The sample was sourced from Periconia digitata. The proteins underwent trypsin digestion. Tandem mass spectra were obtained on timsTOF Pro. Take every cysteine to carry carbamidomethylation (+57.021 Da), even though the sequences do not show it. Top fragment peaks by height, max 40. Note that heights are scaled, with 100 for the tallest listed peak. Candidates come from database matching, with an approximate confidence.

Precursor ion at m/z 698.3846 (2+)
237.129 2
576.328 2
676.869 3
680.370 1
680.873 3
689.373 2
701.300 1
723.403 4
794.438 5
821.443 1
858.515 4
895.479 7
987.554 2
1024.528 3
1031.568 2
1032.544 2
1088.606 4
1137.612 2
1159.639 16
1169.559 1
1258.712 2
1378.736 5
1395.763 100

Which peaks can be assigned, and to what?
- 858.515: y_7
- 987.554: y_8 +E
- 1088.606: y_9 +T
- 1159.639: y_10 +A
- 1258.712: y_11 +V
- 237.129: b_2 +HV
- 821.443: b_8
- 689.373: p-H2O^2
- 1395.763: p

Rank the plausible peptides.
HVATEGLLWLTR (prob. 99%)

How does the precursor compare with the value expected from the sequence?
The theoretical value, m/z 698.3908, yields a relative error of -8.9 ppm.

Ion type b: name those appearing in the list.
b2 and b8.